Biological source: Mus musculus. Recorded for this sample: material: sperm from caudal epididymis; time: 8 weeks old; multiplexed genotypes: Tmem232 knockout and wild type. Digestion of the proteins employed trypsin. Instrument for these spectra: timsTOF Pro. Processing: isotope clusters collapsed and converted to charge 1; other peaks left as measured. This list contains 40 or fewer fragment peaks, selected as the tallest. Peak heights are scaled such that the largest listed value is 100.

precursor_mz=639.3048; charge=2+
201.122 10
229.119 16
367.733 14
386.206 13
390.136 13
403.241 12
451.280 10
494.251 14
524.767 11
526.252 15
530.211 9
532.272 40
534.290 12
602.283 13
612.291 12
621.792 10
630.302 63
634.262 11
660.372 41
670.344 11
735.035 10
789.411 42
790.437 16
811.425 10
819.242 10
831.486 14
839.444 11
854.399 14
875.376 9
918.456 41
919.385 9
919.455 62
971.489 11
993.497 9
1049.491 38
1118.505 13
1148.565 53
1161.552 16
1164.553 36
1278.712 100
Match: EVMEEKEEVR
Certainty: 0.99
PTMs: none | Formula: C52H88N14O21S | Monoisotopic mass: 1276.5969 Da | Precursor mass error: -1.5 ppm | Bonds covered: 7 of 9 | Taxon: Mus musculus | Measured neutral mass: 1276.595 Da
Matched peaks:
201.122,a2
229.119,b2
386.206,y3-NH3
390.136,int MEE
532.272,y4
630.302,parent-H2O(2+)
660.372,y5
789.411,y6
875.376,b7
918.456,y7
1049.491,y8
1148.565,y9